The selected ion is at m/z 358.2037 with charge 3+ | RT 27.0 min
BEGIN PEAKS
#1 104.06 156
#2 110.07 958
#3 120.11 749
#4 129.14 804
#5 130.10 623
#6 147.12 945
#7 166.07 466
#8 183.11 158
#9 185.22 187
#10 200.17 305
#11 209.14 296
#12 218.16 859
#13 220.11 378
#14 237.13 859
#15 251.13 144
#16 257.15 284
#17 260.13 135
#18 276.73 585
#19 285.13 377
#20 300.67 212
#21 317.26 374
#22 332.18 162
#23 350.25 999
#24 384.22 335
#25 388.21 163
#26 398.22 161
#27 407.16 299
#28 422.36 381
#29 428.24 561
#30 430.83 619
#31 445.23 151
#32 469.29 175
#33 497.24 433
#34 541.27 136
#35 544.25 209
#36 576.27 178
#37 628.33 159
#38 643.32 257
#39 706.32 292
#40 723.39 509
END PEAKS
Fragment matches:
y1 +K	147.12
y2 +A	218.16
y3 +V	317.26
y4 +Q	445.23
y5 +M	576.27
y6 +F	723.39
y7(2+) +H	430.83
b3 +LVH	350.25
b4 +F	497.24
b5 +M	628.33
b7(2+) +QV	428.24
y1-H2O	129.14
y2-H2O	200.17
y6-NH3	706.32
b3-H2O	332.18
a2	185.22
imm M	104.06
imm H	110.07
imm F	120.11
Shortlist:
1. LVHFMQVAK, 0.99
Formula: C50H81N13O11S; Calculated monoisotopic mass: 1071.5899 Da; Bond coverage: 7 of 8; From protein: Nebulin (NEB, P20929); Residues: 1843-1851; Organism: Homo sapiens; Observed mass: 1071.589 Da

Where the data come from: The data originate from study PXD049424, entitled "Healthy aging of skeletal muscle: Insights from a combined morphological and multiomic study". In terms of species, the sample is from Homo sapiens. Enzyme used for proteolysis: trypsin. The instrument was Orbitrap Fusion Lumos, and the fragmentation method was HCD. Low-resolution MS/MS; allow 0.5 m/z on fragment masses.